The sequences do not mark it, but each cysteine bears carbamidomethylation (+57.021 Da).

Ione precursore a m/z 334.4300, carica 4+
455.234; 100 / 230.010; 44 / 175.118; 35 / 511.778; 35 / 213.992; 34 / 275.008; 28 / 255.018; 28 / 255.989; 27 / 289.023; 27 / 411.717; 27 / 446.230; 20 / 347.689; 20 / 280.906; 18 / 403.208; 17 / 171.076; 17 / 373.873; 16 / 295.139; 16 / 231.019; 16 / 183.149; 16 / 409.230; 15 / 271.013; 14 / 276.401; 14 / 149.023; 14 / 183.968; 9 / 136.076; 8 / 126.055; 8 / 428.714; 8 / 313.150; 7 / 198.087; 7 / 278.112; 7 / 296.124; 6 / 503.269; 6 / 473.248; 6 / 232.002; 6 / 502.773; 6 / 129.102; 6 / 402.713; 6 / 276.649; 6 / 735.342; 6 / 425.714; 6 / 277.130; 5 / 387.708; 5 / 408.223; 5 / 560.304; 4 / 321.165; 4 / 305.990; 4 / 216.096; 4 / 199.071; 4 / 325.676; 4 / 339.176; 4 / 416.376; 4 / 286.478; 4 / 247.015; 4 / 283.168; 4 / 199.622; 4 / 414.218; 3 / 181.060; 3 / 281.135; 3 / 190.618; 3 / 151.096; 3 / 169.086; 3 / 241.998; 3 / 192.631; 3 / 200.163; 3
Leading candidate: QSPLSQERPHR
Confidence: 0.90
Mods: none
Formula: C55H91N21O18
Theoretical neutral mass: 1333.6851 Da
Mass error: +4.3 ppm
Bonds covered: 8 of 10
Order not shown by the fragments: Q1-S2, P9-H10
Labelled peaks: 175.118 y1+, 409.230 y3+, 283.168 y4++, 347.689 y5++, 411.717 y6++, 455.234 y7++, 511.778 y8++, 560.304 y9++, 373.873 y9+++, 216.096 b2+, 313.150 b3+, 339.176 y5-NH3++, 402.713 y6-H2O++, 403.208 y6-NH3++, 446.230 y7-H2O++, 502.773 y8-H2O++, 198.087 b2-H2O+, 199.071 b2-NH3+, 295.139 b3-H2O+, 296.124 b3-NH3+, 408.223 b4-H2O+

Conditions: The biological source of the sample is Homo sapiens. Protein digestion was performed with trypsin. The data were collected using HCD fragmentation.